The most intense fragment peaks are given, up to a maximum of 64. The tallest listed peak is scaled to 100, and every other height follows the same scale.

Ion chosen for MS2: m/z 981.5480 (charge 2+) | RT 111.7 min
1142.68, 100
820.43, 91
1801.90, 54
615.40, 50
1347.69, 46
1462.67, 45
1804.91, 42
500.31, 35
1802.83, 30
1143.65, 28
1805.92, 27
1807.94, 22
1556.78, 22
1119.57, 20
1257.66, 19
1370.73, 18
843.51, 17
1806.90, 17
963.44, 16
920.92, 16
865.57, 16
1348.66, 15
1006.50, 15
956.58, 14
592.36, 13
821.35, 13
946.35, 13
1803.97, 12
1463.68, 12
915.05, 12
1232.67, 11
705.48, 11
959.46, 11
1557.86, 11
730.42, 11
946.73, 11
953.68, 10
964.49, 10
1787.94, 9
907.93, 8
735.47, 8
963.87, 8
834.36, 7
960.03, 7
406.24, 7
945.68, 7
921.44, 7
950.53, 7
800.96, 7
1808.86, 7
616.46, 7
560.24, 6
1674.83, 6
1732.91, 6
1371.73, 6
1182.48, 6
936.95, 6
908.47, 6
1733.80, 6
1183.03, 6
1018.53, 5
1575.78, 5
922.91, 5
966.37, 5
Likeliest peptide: [+304.2071]-TGELDWLLDDLVLR
Posterior probability: 0.99
Other possibilities: nothing close
Chemical formula: C83[13C]7H145N19[15N]2O27
Monoisotopic mass: 1961.0794 Da
Intensity explained: 59%
Bonds covered: 12 of 13
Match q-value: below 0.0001
Measured neutral mass: 1961.081 Da
Explained peaks: 1142.68 (y9); 820.43 (b5); 615.40 (y5); 1347.69 (b9); 1462.67 (b10); 500.31 (y4); 1143.65 (y9 M+1); 1556.78 (y13); 1119.57 (b7); 1257.66 (y10); 1370.73 (y11); 843.51 (y7); 1348.66 (b9 M+1); 1006.50 (b6); 956.58 (y8); 592.36 (b3); 821.35 (b5 M+1); 1463.68 (b10 M+1); 1232.67 (b8); 705.48 (b4); 1557.86 (y13 M+1); 730.42 (y6); 1787.94 (b13); 406.24 (b1); 616.46 (y5 M+1); 1674.83 (b12); 1371.73 (y11 M+1); 1575.78 (b11)

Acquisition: Taxon: Streptomyces formicae. Sample details: material: whole-cell biomass; medium: SFM agar; time: 5 days growth. Peptides were produced with trypsin as the protease. Acquisition details: instrument Orbitrap Eclipse, fragmentation CID. Fragment masses are of low resolution, good to about 0.5 m/z.